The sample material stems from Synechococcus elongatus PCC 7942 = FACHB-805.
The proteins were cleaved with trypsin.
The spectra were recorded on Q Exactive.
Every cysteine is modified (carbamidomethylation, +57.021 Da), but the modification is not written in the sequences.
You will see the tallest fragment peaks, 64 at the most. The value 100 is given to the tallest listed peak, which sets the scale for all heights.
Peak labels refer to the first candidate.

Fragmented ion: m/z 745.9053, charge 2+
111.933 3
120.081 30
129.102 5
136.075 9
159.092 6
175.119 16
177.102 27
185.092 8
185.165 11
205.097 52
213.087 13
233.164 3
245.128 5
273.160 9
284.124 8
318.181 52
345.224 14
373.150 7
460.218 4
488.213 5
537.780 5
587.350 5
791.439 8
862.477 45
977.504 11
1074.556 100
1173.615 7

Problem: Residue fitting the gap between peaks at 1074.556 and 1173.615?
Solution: The distance between the peaks is 99.059, which fits the residue mass of valine (V), 99.068.

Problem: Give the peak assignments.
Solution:
  175.119 y1+
  345.224 y3+
  587.350 y5+
  791.439 y7+
  862.477 y8+
  977.504 y9+
  1074.556 y10+
  537.780 y10++
  1173.615 y11+
  205.097 b2+
  318.181 b3+
  177.102 a2+
  185.092 PD-CO internal
  213.087 PD internal
  284.124 PDA internal
  488.213 PDAGF internal
  120.081 imm. F

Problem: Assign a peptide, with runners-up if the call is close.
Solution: GFIVPDAGFLEGLR
Reliability: 0.99
Close rivals: none